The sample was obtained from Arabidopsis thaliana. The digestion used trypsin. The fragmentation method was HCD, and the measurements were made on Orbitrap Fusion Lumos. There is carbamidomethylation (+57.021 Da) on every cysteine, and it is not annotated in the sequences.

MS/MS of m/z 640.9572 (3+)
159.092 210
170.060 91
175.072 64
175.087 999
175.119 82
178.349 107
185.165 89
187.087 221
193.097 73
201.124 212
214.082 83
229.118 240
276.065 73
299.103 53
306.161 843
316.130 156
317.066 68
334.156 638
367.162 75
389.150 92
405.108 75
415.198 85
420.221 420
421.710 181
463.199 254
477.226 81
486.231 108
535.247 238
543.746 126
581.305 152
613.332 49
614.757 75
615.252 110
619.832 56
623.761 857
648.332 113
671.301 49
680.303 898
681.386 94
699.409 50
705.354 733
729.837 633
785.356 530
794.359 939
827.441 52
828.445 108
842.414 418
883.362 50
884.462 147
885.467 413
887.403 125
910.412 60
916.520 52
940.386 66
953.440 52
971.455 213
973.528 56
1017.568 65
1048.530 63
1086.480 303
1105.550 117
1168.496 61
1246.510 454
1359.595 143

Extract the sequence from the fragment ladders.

Precursor: m/z 640.9572; charge: 3+; neutral mass: 1919.850 Da.

y series read C-terminus first; origin at water plus a proton (19.018):
y1 175.119: +156.101 = R
y(n) 420.221: +245.102 = a gap consistent with M + N
y(n) 535.247: +115.026 = D
y(n) 648.332: +113.085 = L/I
y(n) 705.354: +57.022 = G
y(n) 842.414: +137.060 = H
y(n) 971.455: +129.041 = E
y(n) 1086.480: +115.025 = D
y(n) 1246.510: +160.030 = C(+57.02)
y(n) 1359.595: +113.085 = L/I
The whole peptide (MH+) lies 561.26 above the last y ion, matching an unresolved gap

b ions: N-terminus first, starting mass one proton (1.007):
b2 334.156: +333.149 = a gap consistent with F + W
b3 463.199: +129.043 = E

b 463.199 plus y 1359.595 differs from the neutral mass plus two protons by 99.07 = V

The steps fix <gap 333.149>EVLCDEHGLD<gap 245.102>R, where a mass stands for residues that they leave open. Each L may be isoleucine.

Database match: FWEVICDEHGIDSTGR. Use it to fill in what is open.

FW weighs 333.148, for the gap of 333.149.
STG weighs 245.101, for the gap of 245.102.
Whole peptide: calculated 1919.847 Da, measured 1919.850.

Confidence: secure, 99%
Labelled peaks:
ion	m/z
immonium W	159.092
y1	175.119
int. EV-CO	201.124
int. EV	229.118
int. CD	276.065
a2	306.161
int. WE	316.130
b2	334.156
int. ICD	389.150
int. CDE	405.108
int. WEV	415.198
y4	420.221
y8++	421.710
b3	463.199
y9-H2O++	477.226
y9++	486.231
y5	535.247
y10++	543.746
y11-H2O++	614.757
y11-NH3++	615.252
y11++	623.761
y6	648.332
y12-H2O++	671.301
y12++	680.303
y7	705.354
y13++	729.837
y14-H2O++	785.356
y14++	794.359
y8	842.414
y15++	887.403
y9-H2O	953.440
y9	971.455
y10	1086.480
y11	1246.510
y12	1359.595